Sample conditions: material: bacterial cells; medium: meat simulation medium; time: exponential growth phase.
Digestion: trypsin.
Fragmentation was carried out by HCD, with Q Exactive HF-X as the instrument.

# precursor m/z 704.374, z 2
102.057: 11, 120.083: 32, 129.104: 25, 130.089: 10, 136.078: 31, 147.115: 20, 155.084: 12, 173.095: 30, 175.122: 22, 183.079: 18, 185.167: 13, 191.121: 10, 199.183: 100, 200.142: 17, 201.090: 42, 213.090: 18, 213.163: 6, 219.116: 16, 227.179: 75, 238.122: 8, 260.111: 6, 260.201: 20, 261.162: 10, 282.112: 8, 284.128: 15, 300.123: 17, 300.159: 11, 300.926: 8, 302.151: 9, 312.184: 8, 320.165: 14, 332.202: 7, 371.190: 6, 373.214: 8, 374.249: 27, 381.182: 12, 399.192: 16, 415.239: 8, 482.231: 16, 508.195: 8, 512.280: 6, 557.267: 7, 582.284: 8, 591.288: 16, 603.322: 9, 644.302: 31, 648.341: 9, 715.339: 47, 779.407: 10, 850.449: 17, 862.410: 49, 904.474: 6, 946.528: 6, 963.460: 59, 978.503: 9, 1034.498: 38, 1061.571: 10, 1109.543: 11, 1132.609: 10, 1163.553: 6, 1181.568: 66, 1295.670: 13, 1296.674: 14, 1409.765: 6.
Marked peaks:
y1: 175.122
y2: 312.184
y4: 557.267
y5: 644.302
y6: 715.339
y7: 862.410
y8: 963.460
y8^2: 482.231
y9: 1034.498
y10: 1181.568
y10^2: 591.288
b2: 227.179
b3: 374.249
y10-H2O: 1163.553
y10-H2O^2: 582.284
a2: 199.183
int(AT-H2O): 155.084
int(AT): 173.095
int(FA-CO): 191.121
int(FA): 219.116
int(IF): 261.162
int(FAT): 320.165
int(IFA): 332.202
imm(F): 120.083
Ranked matches:
  IIFATFASNMHR (99%)
Modifications: none
Chemical formula: C64H98N18O16S
Backbone bonds with an ion: 9 of 11
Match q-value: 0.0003
Protein match: Ribonuclease J (rnjA, A0A1D2KE14)
Location: 226-237
Protein's organism: Brochothrix thermosphacta